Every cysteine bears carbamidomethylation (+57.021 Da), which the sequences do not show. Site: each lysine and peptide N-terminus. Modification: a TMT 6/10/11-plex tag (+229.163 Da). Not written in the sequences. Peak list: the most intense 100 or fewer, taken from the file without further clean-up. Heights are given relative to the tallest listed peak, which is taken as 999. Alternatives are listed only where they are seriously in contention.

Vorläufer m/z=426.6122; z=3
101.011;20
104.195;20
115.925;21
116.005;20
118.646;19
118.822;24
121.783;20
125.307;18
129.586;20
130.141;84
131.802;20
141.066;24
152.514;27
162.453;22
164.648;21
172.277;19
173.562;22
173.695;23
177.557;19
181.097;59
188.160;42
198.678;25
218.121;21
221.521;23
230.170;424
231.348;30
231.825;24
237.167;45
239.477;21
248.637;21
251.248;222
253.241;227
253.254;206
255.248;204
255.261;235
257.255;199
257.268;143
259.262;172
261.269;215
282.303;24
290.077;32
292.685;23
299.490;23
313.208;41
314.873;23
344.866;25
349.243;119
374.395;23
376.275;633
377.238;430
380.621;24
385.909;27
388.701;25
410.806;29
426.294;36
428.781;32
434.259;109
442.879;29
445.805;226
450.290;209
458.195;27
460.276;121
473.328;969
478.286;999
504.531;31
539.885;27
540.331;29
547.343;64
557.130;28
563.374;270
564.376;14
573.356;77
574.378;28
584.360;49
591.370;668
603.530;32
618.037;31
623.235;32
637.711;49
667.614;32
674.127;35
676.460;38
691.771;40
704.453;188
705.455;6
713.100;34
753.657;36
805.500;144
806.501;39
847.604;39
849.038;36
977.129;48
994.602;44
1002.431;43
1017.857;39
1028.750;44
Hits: {"FTLLTPK": 0.98}
Modifications: only the fixed ones; Formula: C56[13C]8H106N10[15N]2O14; Calculated mass: 1276.8161 Da; Mass error: -1.0 ppm; Explained intensity: 57%; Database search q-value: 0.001; Measured neutral mass: 1276.815 Da; Order not shown by the fragments: none
Annotated peaks:
tag reporter	130.141
intact tag	230.170
y2^2+	237.167
a1	349.243
y1	376.275
b1	377.238
a2	450.290
b2-H2O	460.276
y2	473.328
b2	478.286
a3	563.374
a3 13C	564.376
b3-H2O	573.356
y3	574.378
b3	591.370
a4	676.460
b4	704.453
b4 13C	705.455
b5	805.500
b5 13C	806.501

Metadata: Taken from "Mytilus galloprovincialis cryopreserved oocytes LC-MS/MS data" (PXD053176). The origin of the sample is Mytilus galloprovincialis. Sample details: material: oocytes; multiplexed conditions: seawater control, DMSO 1.5 M, ethylene glycol 1.5 M, each cryoprotectant with flash freezing or monitored slow freezing; fraction: 8. Protein digestion was performed with trypsin. Spectrometer: LTQ Orbitrap Elite.